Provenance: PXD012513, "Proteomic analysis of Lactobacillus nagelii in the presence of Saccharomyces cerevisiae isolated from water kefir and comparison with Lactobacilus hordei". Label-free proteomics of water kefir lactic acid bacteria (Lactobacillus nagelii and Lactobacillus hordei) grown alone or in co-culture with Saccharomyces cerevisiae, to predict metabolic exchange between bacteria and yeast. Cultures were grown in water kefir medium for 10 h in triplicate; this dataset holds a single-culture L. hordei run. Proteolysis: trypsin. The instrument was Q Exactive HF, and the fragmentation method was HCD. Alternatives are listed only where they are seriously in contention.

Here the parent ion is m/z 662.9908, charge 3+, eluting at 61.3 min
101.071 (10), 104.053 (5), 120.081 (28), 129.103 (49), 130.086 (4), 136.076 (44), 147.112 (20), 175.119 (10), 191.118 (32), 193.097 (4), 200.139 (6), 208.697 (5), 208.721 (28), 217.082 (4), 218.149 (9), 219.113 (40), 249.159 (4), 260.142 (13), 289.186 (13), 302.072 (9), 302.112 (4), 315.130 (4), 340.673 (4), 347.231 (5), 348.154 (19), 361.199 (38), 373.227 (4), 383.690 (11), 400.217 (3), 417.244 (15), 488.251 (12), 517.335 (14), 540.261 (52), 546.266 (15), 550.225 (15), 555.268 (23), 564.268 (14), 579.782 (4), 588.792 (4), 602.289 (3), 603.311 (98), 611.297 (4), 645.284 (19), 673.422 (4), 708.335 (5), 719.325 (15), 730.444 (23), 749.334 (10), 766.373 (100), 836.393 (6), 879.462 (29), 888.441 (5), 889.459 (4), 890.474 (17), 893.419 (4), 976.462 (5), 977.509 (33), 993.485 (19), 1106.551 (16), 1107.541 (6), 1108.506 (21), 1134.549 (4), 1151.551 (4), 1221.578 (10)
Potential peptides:
1) MKIDGYQGTNIYGEQAAK (prob. 99%)
Theoretical neutral mass: 1985.9517 Da; Precursor mass error: -0.6 ppm; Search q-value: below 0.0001; From protein: Negative regulator of flagellin synthesis (flgM, A0A0A7RFQ4); Position in protein: 1-18; Organism: Liquorilactobacillus hordei
Peak labels: 147.11 -> y1 | 218.15 -> y2 | 289.19 -> y3 | 417.24 -> y4 | 603.31 -> y6 | 766.37 -> y7 | 383.69 -> y7(2+) | 879.46 -> y8 | 993.49 -> y9 | 1151.55 -> y11 | 260.14 -> b2 | 373.23 -> b3 | 488.25 -> b4 | 708.34 -> b6 | 836.39 -> b7 | 893.42 -> b8 | 1108.51 -> b10 | 1221.58 -> b11 | 611.30 -> b11(2+) | 129.10 -> y1-H2O | 130.09 -> y1-NH3 | 200.14 -> y2-H2O | 400.22 -> y4-NH3 | 1134.55 -> y11-NH3 | 976.46 -> b9-H2O | 602.29 -> b11-H2O(2+) | 315.13 -> GEQ internal | 101.07 -> Q immonium | 104.05 -> M immonium | 136.08 -> Y immonium
Probably co-isolated: FAESC[Carbamidomethyl]GGVGLTVK/2 at m/z 662.83, with 219.11 -> b2 | 348.15 -> b3 | 517.34 -> y5 | 673.42 -> y7 | 730.44 -> y8 | 890.47 -> y9 | 977.51 -> y10 | 1106.55 -> y11